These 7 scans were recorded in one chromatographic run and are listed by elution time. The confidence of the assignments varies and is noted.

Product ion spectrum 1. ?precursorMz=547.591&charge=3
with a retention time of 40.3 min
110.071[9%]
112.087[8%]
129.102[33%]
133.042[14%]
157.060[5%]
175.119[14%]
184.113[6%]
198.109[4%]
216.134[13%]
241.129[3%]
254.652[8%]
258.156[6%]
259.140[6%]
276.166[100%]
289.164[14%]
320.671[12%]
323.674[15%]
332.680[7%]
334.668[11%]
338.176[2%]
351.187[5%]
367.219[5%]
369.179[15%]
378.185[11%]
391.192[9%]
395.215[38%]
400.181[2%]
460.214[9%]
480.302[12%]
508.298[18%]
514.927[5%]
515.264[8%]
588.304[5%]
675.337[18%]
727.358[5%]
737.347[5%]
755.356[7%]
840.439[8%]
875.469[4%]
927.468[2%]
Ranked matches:
#1 RTHLC[Carbamidomethyl]SLSKS[Phospho]DTR [95%]
Elemental formula: C62H110N23O25PS; Calculated monoisotopic mass: 1639.7502 Da; Explained intensity: 76%; Measured neutral mass: 1639.751 Da
Labelled peaks: 276.17 [y(2)]; 395.22 [b(3)]; 508.30 [b(4)]; 675.34 [y(6)-H3PO4]; 369.18 [b(6)-H2O++]; 175.12 [y(1)]; 133.04 [C(cam) immonium]; 216.13 [internal SK]; 480.30 [a(4)]; 334.67 [b(5)++]; 378.19 [b(6)++]; 391.19 [y(3)]; 460.21 [y(4)-H3PO4]; 110.07 [H immonium]; 515.26 [precursor-H3PO4+++ isotope]; 112.09 [R-NH3 immonium]; 254.65 [b(4)++]; 755.36 [b(6)]; 258.16 [b(2)]; 259.14 [y(2)-NH3]; 737.35 [b(6)-H2O]; 514.93 [precursor-H3PO4+++]; 367.22 [a(3)]; 588.30 [y(5)-H3PO4]; 198.11 [b(3)++]; 241.13 [b(2)-NH3]; 338.18 [y(6)-H3PO4++]

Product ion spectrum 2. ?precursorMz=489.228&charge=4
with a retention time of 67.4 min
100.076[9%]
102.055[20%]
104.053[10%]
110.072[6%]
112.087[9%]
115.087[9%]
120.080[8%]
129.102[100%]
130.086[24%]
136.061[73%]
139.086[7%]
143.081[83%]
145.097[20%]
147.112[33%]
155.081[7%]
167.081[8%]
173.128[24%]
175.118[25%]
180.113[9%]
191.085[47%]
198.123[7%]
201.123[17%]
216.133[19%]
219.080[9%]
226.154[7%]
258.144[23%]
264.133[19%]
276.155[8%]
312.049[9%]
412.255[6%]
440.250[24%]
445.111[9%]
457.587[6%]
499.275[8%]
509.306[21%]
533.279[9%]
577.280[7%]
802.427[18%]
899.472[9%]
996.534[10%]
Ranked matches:
#1 LSMEDSKS[Phospho]PPPKATEEK [95%]
Elemental formula: C79H133N20O33PS; Calculated monoisotopic mass: 1952.8802 Da; Explained intensity: 40%; Measured neutral mass: 1952.883 Da
Labelled peaks: 129.10 [y(1)-H2O]; 147.11 [y(1)]; 173.13 [a(2)]; 130.09 [y(1)-NH3]; 258.14 [y(2)-H2O]; 102.06 [E immonium]; 802.43 [y(7)]; 201.12 [b(2)]; 104.05 [M immonium]; 996.53 [y(9)]; 533.28 [y(10)-H3PO4++]; 899.47 [y(8)]; 276.16 [y(2)]; 577.28 [y(5)]

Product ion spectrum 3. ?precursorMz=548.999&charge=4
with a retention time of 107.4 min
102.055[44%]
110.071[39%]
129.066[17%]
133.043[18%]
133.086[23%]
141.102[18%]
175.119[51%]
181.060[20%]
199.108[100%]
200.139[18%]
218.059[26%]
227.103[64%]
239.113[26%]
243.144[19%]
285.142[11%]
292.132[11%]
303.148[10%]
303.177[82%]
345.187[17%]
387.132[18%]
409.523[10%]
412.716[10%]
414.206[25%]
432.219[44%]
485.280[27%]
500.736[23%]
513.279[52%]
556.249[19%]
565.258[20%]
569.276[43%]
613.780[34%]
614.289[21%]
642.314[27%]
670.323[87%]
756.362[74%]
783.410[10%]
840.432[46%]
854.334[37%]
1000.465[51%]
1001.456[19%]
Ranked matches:
#1 STRS[Phospho]VENLPEC[Carbamidomethyl]GITHEQR [80%]
#2 S[Phospho]TRSVENLPEC[Carbamidomethyl]GITHEQR [10%]
#3 ST[Phospho]RSVENLPEC[Carbamidomethyl]GITHEQR [5%]
Measured neutral mass: 2191.967 Da
Labelled peaks for the leading candidate: 199.11 [internal PE-CO]; 670.32 [y(5)]; 303.18 [y(2)]; 756.36 [b(7)-H3PO4]; 227.10 [internal PE]; 513.28 [b(5)-H3PO4]; 1000.47 [y(8)]; 175.12 [y(1)]; 840.43 [y(7)]; 102.06 [E immonium]; 432.22 [y(3)]; 569.28 [y(4)]; 110.07 [H immonium]; 854.33 [b(7)]; 613.78 [y(10)++]; 642.31 [b(6)-H3PO4]; 239.11 [internal TH]; 218.06 [internal C[Carbamidomethyl]G]; 414.21 [b(4)-H3PO4]; 500.74 [y(8)++]; 565.26 [y(9)++]; 556.25 [y(9)-H2O++]; 387.13 [internal PEC[Carbamidomethyl]]; 133.04 [C(cam) immonium]; 345.19 [b(3)]; 285.14 [y(4)++]; 409.52 [y(10)+++]; 783.41 [y(6)]

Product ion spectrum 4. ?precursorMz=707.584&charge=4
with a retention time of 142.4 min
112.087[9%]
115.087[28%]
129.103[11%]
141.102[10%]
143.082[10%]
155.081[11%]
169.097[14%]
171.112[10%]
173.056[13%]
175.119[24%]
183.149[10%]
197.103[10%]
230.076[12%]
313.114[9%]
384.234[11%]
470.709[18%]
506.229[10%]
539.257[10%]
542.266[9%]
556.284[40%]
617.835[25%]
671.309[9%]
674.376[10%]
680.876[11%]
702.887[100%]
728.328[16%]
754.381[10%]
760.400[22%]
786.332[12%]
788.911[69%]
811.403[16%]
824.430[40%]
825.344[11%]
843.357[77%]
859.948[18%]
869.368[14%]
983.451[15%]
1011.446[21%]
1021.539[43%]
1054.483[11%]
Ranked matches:
#1 DGGGVRDEGPAAAGDGLGRPLGPTPS[Phospho]QSR [55%]
#2 DGGGVRDEGPAAAGDGLGRPLGPTPSQS[Phospho]R [40%]
Measured neutral mass: 2826.307 Da
Labelled peaks for the leading candidate: 702.89 [y(14)-H3PO4++]; 843.36 [b(9)]; 788.91 [y(16)-H3PO4++]; 1021.54 [y(10)-H3PO4]; 556.28 [y(5)-H3PO4]; 824.43 [y(17)-H3PO4++]; 115.09 [internal AA-CO]; 617.84 [y(12)-H3PO4++]; 175.12 [y(1)]; 760.40 [y(15)-H3PO4++]; 1011.45 [b(11)]; 859.95 [y(18)-H3PO4++]; 470.71 [b(10)++]; 811.40 [y(8)-H3PO4]; 983.45 [a(11)]; 169.10 [internal PA]; 173.06 [b(2)]; 230.08 [b(3)]; 786.33 [b(8)]; 155.08 [internal GP]; 384.23 [internal GLGR]; 825.34 [b(9)-H2O]; 143.08 [internal AA]; 674.38 [y(13)-H3PO4++]; 171.11 [internal GL]; 141.10 [internal PA-CO]; 754.38 [y(7)-H3PO4]; 506.23 [b(11)++]; 112.09 [R-NH3 immonium]; 542.27 [b(6)]

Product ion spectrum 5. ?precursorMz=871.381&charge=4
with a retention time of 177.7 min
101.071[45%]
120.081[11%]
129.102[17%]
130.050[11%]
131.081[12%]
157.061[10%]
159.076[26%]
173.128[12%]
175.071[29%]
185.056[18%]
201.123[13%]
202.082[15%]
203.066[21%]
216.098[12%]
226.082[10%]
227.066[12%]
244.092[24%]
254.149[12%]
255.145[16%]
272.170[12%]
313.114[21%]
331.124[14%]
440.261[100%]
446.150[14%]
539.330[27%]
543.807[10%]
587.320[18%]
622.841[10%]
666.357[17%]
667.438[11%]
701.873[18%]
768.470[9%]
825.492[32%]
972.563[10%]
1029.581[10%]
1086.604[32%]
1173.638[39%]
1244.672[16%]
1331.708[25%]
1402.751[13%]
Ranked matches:
#1 DSQDAS[Phospho]AEQSDHDDEVASLASASGGFGTKVPAPR [35%]
#2 DSQDASAEQS[Phospho]DHDDEVASLASASGGFGTKVPAPR [35%]
#3 DSQDASAEQSDHDDEVAS[Phospho]LASASGGFGTKVPAPR [20%]
Measured neutral mass: 3481.495 Da
Labelled peaks for the leading candidate: 440.26 [y(4)]; 101.07 [Q immonium]; 1173.64 [y(12)]; 1086.60 [y(11)]; 825.49 [y(8)]; 175.07 [a(2)]; 539.33 [y(5)]; 159.08 [internal AS]; 1331.71 [y(14)]; 244.09 [internal QD]; 313.11 [b(3)-H2O]; 203.07 [b(2)]; 185.06 [b(2)-H2O]; 587.32 [y(12)++]; 701.87 [y(15)++]; 666.36 [y(14)++]; 255.15 [y(2)-NH3]; 1244.67 [y(13)]; 202.08 [internal SGG]; 331.12 [b(3)]; 446.15 [b(4)]; 201.12 [internal SL]; 1402.75 [y(15)]; 216.10 [internal SQ]; 272.17 [y(2)]; 173.13 [internal SL-CO]; 131.08 [internal AS-CO]; 120.08 [F immonium]; 1029.58 [y(10)]; 543.81 [y(11)++]; 622.84 [y(13)++]; 972.56 [y(9)]; 768.47 [y(7)]

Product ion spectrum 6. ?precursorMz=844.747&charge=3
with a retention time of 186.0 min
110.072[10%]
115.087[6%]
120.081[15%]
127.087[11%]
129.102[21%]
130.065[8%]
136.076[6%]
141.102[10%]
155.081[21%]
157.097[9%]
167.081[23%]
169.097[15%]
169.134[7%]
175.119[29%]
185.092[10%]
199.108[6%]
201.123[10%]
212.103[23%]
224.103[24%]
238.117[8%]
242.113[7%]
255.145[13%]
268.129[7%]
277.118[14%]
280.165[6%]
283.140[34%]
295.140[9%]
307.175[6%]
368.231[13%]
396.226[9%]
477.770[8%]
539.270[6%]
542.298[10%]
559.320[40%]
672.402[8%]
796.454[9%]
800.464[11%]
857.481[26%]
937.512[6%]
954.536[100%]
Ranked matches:
#1 MTSS[Phospho]PVGPGTASAGPSLPGGALPTSVR [35%]
#2 MTS[Phospho]SPVGPGTASAGPSLPGGALPTSVR [10%]
#3 MTSSPVGPGTAS[Phospho]AGPSLPGGALPTSVR [5%]
#4 MT[Phospho]SSPVGPGTASAGPSLPGGALPTSVR [5%]
Measured neutral mass: 2531.219 Da
Labelled peaks for the leading candidate: 954.54 [y(10)]; 559.32 [y(5)]; 283.14 [internal PGGA]; 175.12 [y(1)]; 857.48 [y(9)]; 224.10 [internal GPS-H2O]; 212.10 [internal GPG]; 800.46 [y(8)]; 542.30 [y(5)-NH3]; 396.23 [internal PGGAL]; 672.40 [y(6)]; 477.77 [y(10)++]; 242.11 [internal GPS]; 937.51 [y(10)-NH3]; 280.17 [y(5)++]

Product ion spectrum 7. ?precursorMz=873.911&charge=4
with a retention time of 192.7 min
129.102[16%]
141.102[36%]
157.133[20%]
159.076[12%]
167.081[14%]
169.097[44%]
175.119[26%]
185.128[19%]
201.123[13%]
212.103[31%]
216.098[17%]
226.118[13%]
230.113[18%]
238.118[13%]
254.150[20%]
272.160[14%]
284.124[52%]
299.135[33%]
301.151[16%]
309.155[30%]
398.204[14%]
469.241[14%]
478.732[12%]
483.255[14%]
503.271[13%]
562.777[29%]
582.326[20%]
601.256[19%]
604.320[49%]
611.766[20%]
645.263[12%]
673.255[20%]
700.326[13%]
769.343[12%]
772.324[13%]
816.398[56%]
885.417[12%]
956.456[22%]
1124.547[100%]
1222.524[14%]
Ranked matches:
#1 ALSQTVPSSGTNGVSLPADC[Carbamidomethyl]TGAVPAAS[Phospho]PDTAAWR [90%]
Elemental formula: C144H231N42O55PS; Calculated monoisotopic mass: 3491.6028 Da; Explained intensity: 73%; Measured neutral mass: 3491.615 Da
Labelled peaks: 1124.55 [y(11)-H3PO4]; 816.40 [y(7)]; 284.12 [internal PAD]; 604.32 [y(5)]; 169.10 [internal PA]; 141.10 [internal PA-CO]; 212.10 [internal QT-H2O]; 562.78 [y(11)-H3PO4++]; 175.12 [y(1)]; 956.46 [y(9)-H3PO4]; 611.77 [y(11)++]; 157.13 [a(2)]; 254.15 [b(3)-H2O]; 582.33 [b(6)-H2O]; 185.13 [b(2)]; 230.11 [internal QT]; 216.10 [internal SQ]; 483.26 [b(5)-H2O]; 272.16 [b(3)]; 1222.52 [y(11)]; 503.27 [y(4)]; 201.12 [internal LS]; 159.08 [internal GT]; 885.42 [y(8)-H3PO4]; 478.73 [y(9)-H3PO4++]

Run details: Species of origin: Homo sapiens. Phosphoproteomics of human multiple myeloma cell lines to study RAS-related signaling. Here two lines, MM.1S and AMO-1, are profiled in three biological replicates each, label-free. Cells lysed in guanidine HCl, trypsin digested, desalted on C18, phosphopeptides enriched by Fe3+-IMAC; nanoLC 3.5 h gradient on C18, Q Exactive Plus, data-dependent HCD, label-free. Recorded for this sample: health: multiple myeloma; strain: MM.1S; extract: phosphopeptide enrichment (Fe3+-IMAC). For digestion, trypsin was used. Recorded with HCD fragmentation (instrument: Q Exactive Plus).